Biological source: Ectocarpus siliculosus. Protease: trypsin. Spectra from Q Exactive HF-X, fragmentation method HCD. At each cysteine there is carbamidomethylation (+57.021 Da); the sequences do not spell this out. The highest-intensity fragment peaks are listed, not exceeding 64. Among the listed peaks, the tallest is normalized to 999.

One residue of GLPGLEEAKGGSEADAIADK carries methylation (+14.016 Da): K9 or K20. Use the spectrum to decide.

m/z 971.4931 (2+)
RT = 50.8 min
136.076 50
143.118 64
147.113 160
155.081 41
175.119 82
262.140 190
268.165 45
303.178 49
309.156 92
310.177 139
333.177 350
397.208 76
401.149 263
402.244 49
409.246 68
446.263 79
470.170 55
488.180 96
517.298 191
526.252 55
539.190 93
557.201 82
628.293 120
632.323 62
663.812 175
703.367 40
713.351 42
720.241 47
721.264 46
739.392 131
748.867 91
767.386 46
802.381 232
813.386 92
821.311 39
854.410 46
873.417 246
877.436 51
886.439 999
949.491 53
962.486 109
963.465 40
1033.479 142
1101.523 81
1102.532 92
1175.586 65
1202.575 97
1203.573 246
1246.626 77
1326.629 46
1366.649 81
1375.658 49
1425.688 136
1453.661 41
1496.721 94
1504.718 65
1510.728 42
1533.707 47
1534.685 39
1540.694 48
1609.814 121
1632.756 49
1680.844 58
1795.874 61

On the basis of y2 at 262.140, y3 at 333.177 and y5 at 517.298, the site that fits is K9, not K20. Result: site K9, GLPGLEEAK(me)GGSEADAIADK.

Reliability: 90%
Peak identities: y18^2+ (886.439); y3 (333.177); y5 (517.298); y2 (262.140); y1 (147.113); y11 (1033.479); b15 (1425.688); b17 (1609.814); parent-18^2+ (962.486); b16 (1496.721); b16^2+ (748.867); y4 (446.263); y13 (1246.626); PGLE internal (397.208); y12 (1175.586); y15 (1504.718); a2 (143.118); y6 (632.323); b19 (1795.874); b18 (1680.844); PGLEE internal (526.252); b10-17 (949.491); y18-18^2+ (877.436); y14 (1375.658); b8 (767.386); b3 (268.165); b15^2+ (713.351); PG internal (155.081); y7 (703.367)